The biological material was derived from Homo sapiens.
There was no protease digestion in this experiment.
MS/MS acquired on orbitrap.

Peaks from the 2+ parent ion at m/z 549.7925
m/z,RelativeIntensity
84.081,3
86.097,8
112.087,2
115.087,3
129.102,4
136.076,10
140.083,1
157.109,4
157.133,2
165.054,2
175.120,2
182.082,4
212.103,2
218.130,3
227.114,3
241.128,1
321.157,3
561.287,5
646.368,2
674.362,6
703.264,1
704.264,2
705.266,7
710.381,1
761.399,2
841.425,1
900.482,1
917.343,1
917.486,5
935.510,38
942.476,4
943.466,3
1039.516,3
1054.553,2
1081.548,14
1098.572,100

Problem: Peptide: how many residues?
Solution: 9 residues.

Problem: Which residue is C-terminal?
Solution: Tyrosine, Y.

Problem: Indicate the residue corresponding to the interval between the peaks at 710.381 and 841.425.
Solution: The gap equals 131.044 and corresponds to methionine (M), which has a residue mass of 131.040.

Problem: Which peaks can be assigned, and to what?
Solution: 86.097 immonium L/I; 112.087 immonium R-NH3; 136.076 immonium Y; 182.082 y1+; 241.128 b2-NH3+; 321.157 y2-NH3+; 561.287 b5+; 646.368 a6+; 674.362 b6+; 710.381 y6+; 761.399 b7+; 841.425 y7+; 900.482 b8-NH3+; 917.486 b8+; 942.476 y8+; 1098.572 precursor+

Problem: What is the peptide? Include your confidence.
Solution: {"RTMTAISRY": 0.99}

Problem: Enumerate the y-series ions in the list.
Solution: y1, y6, y7 and y8.